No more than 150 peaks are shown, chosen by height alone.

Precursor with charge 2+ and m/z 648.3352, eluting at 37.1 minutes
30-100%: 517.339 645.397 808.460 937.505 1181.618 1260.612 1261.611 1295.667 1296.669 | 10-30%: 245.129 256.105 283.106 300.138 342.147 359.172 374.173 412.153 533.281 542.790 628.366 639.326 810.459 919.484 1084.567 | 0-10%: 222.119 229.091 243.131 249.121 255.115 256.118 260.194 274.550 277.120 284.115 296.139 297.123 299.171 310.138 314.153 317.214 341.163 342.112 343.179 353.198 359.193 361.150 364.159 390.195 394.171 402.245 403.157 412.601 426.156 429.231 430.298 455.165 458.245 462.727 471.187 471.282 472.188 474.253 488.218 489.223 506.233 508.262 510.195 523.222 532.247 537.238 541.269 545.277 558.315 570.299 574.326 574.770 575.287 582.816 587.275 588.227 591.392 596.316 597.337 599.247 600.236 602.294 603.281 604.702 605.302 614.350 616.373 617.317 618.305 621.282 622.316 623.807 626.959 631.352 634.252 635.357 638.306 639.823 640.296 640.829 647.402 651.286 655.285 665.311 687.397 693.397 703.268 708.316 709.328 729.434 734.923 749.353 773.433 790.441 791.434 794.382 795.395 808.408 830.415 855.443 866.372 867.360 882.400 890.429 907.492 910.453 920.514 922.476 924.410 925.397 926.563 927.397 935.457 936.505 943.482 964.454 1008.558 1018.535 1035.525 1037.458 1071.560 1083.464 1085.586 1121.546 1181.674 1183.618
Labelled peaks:
260.194  y2 +LK
317.214  y3 +G
430.298  y4 +L
517.339  y5 +S
645.397  y6 +Q
808.460  y7 +Y
937.505  y8 +E
1084.567  y9 +F
542.790  y9 2+
1181.618  y10 +P
359.172  b3 +NPF
488.218  b4 +E
651.286  b5 +Y
866.372  b7 +QS
628.366  y6-NH3
790.441  y7-H2O
791.434  y7-NH3
919.484  y8-H2O
341.163  b3-H2O
342.147  b3-NH3
471.187  b4-NH3
634.252  b5-NH3
639.326  precursor-H2O 2+
1295.667  precursor
374.173  internal PFE
537.238  internal PFEY
639.823  precursor-H2O 2+ M+1
1296.669  precursor M+1
Peptide candidates:
  NPFEYQSLGLK (99%)
PTMs: none
Chemical formula: C60H90N14O18
Calculated mass: 1294.6558 Da
Precursor error: +0.1 ppm
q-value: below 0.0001
Protein's organism: Brucella abortus
Neutral mass: 1294.656 Da
Residues whose order the peaks leave open: L10-K11

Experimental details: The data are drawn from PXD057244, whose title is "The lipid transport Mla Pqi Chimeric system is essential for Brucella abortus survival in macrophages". Source species: Brucella abortus. Conditions of this sample: material: cell lysate; extract: Strep-tag affinity pull-down of MpcA (MagStrep XT beads). The digesting enzyme was trypsin. Spectrometer: timsTOF Pro.